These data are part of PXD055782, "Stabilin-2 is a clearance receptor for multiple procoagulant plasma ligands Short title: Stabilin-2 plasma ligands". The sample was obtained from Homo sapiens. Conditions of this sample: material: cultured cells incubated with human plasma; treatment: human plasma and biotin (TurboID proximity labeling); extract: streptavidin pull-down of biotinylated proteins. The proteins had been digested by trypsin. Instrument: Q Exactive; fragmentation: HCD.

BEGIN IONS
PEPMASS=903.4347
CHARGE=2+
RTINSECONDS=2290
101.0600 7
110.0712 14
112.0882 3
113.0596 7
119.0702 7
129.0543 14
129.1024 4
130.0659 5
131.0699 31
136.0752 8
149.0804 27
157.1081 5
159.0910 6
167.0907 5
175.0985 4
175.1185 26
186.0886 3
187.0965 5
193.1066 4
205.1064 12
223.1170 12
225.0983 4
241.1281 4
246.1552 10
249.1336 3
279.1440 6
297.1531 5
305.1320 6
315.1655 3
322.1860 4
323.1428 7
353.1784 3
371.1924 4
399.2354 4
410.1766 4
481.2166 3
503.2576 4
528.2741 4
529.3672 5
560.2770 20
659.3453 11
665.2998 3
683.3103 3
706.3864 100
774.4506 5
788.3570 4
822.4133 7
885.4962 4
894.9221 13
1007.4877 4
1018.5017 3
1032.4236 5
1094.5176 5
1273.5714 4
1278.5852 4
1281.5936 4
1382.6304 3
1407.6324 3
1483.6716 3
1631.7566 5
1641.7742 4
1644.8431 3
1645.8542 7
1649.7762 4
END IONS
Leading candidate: RIEEMEDELQKTER [0.99]
Calculated monoisotopic mass: 1804.8625 Da
Intensity explained: 17%
Cleavages seen: 7 of 13
From protein: Transport and Golgi organization protein 1 homolog (MIA3, Q5JRA6)
Residues: 1572-1585
Organism: Homo sapiens
Fragment assignments: 157.1081 is y(1)-18, 175.1185 is y(1), 399.2354 is b(3), 528.2741 is b(4), 774.4506 is y(6), 788.3570 is b(6), 894.9221 is prec-17^2, 1018.5017 is y(8), 1032.4236 is b(8), 1273.5714 is b(10), 1278.5852 is y(10), 1407.6324 is y(11), 1631.7566 is b(13), 1649.7762 is y(13)